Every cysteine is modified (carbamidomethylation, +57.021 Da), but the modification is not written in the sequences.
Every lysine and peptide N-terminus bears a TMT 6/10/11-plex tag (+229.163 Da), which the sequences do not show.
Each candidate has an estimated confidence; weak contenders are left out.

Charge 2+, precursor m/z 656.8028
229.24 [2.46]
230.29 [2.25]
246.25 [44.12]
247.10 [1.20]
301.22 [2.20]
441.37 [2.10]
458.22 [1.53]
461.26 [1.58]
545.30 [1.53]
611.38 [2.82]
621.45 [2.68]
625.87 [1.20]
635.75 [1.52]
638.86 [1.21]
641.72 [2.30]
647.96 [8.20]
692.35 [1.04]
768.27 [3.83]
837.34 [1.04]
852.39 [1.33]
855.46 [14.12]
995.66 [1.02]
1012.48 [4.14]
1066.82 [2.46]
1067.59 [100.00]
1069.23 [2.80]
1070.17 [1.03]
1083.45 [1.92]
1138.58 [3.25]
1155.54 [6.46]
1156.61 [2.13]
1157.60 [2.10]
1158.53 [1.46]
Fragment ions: 246.25 (y(2)+ +AR); 1012.48 (y(8)+); 301.22 (b(1)+ +A); 621.45 (b(3)+ +CC); 768.27 (b(4)+ +F); 855.46 (b(5)+ +S); 1067.59 (b(7)+ +PD); 1138.58 (b(8)+ +A); 229.24 (y(2)-NH3+); 441.37 (y(4)-NH3+); 647.96 (precursor-H2O++)
Top hit: ACCFSPDAR
Estimated confidence: very high, 99%
Next best: n/a
Mods: only the fixed ones | Theoretical neutral mass: 1311.5903 Da | Organism: Paratrimastix pyriformis | Precursor neutral mass: 1311.591 Da | Residues the ladder does not order: P6-D7

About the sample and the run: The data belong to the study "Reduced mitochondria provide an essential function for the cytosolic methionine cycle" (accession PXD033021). The sample under study is from Paratrimastix pyriformis. Experimental condition: material: cells; tmt channels: differential centrifugation subcellular fractions (LOPIT). Proteolytic enzyme: trypsin. Which instrument and fragmentation? Orbitrap Fusion and CID. Fragment masses are of low resolution, good to about 0.5 m/z.